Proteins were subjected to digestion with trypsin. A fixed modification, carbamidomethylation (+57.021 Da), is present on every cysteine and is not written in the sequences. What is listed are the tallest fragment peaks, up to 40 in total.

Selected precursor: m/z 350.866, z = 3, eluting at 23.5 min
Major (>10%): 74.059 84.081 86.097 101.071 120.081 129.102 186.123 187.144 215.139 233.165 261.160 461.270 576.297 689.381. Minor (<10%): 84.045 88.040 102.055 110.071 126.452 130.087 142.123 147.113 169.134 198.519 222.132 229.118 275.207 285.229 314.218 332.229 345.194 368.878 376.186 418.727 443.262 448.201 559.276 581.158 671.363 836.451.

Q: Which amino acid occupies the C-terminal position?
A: Lysine [K].

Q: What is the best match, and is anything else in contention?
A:
1. TLFLDEGKK: confident

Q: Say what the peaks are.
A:
mz,ion
147.113,y1
74.059,y1 2+
275.207,y2
332.229,y3
461.270,y4
576.297,y5
689.381,y6
345.194,y6 2+
836.451,y7
418.727,y7 2+
215.139,b2
129.102,y1-H2O
130.087,y1-NH3
314.218,y3-H2O
443.262,y4-H2O
222.132,y4-H2O 2+
559.276,y5-NH3
671.363,y6-H2O
187.144,a2
186.123,int. GK
229.118,int. LD
233.165,int. LF-CO
261.160,int. LF
376.186,int. FLD
84.045,imm E-H2O
84.081,imm K-NH3
86.097,imm L/I
88.040,imm D
102.055,imm E
120.081,imm F

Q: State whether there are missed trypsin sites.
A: 1 skipped, after K8.

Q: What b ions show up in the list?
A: b2.